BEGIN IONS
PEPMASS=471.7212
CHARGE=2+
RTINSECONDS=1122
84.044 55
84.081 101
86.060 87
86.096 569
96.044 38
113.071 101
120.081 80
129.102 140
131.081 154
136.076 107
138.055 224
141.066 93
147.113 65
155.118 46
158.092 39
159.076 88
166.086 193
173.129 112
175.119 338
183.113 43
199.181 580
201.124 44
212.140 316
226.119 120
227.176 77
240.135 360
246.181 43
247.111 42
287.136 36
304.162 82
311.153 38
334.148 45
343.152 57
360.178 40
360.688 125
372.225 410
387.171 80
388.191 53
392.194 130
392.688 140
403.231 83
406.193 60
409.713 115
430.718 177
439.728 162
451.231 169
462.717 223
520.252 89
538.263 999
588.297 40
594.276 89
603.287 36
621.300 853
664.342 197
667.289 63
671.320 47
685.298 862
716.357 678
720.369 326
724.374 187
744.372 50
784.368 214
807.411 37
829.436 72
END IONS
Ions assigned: immonium E-H2O (84.044) | immonium F (120.081) | a2 (131.081) | b2-H2O (141.066) | y1-NH3 (158.092) | b2 (159.076) | y1 (175.119) | b3-H2O (240.135) | y2-NH3 (287.136) | y2 (304.162) | y5-CH4SO^2 (311.153) | y5-H2O^2 (334.148) | y5^2 (343.152) | y6-CH4SO^2 (360.688) | b4-H2O (387.171) | y6^2 (392.688) | y3 (451.231) | prec-H2O^2 (462.717) | y4-H2O (520.252) | y4 (538.263) | y5-CH4SO (621.300) | y5-H2O (667.289) | y5 (685.298) | y6-CH4SO (720.369) | y6 (784.368)
Peptide call: GTVM(+15.99)SFER
Estimated confidence: confident
Other contenders: -
Modified residues: oxidation on M4 | Formula: C39H63N11O14S | Calculated monoisotopic mass: 941.4277 Da | Precursor mass error: +0.2 ppm | Intensity explained: 50% | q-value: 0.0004 | From protein: DEAD-box ATP-dependent RNA helicase 3 (KIW84_064259, A0A9D4WDV2) | Protein positions: 450-457 | Order taken from the database: G1-T2

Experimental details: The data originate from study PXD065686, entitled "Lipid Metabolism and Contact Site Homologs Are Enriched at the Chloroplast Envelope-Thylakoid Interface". Taxonomy: Lathyrus oleraceus. The sample: material: chloroplast membrane fraction; extract: sucrose gradient membrane fraction, in-gel tryptic digest. Cleaved with trypsin. What were the spectra measured on? Orbitrap Eclipse.